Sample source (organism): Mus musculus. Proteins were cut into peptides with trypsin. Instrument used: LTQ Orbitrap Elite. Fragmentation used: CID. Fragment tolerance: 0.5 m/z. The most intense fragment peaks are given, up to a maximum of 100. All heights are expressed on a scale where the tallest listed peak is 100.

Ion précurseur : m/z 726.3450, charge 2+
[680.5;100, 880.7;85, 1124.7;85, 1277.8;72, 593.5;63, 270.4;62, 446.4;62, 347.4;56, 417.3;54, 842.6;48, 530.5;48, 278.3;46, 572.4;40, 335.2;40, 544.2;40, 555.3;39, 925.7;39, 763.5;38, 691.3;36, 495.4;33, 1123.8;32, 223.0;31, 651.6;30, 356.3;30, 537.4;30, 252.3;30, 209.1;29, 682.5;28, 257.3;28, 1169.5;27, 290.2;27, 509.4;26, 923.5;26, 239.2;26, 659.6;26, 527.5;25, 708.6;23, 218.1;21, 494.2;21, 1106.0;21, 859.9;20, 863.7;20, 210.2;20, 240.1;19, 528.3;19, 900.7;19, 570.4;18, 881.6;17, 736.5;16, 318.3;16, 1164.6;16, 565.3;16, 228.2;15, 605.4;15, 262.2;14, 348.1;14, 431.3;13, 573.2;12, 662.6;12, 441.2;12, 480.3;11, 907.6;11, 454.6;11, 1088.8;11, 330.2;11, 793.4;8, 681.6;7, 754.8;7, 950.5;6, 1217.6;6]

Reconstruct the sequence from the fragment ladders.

With m/z 726.3450 and charge 2+, the precursor has a neutral mass of 1450.675 Da.

From a start of water plus a proton (19.018), the y ions read from the C-terminal end:
y2 290.2: +271.2 = a gap that could be D + R
y3 347.4: +57.2 = G
y4 446.4: +99.0 = V
y5 593.5: +147.1 = a mass that would fit F, or M(+15.99)
y6 680.5: +87.0 = S
y7 793.4: +112.9 = L/I
y8 880.7: +87.3 = S
y10 1123.8: +243.1 = a gap that could be D + K/Q, or E + N, or G + W, or R + S
From the final y ion to the whole peptide (MH+): 327.9 = unidentified residues

Starting from a proton (1.007), the b series reads from the N-terminus:
b 572.4: +571.4 = unidentified residues
b 659.6: +87.2 = S
b 1277.8: +618.2 = unidentified residues
From the final b ion to the full peptide (MH+, water subtracted): 155.9 = R

From b 1277.8, y 290.2 and the neutral mass: 115.3 = D

From these steps alone: <327.9><243.1>SLS<147.1>VGDR. L = Leu or Ile.

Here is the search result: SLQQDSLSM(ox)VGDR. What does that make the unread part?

SLQ weighs 328.175, for the gap of 327.9.
QD weighs 243.086, for the gap of 243.1.
M(ox) weighs 147.035, for the gap of 147.1.
Whole peptide: calculated 1450.672 Da, measured 1450.675.

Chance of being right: 99%
Assignments:
290.2: y2
347.4: y3
446.4: y4
593.5: y5
680.5: y6
793.4: y7
880.7: y8
1123.8: y10
572.4: b5
659.6: b6
1277.8: b12
681.6: y6 M+1
881.6: y8 M+1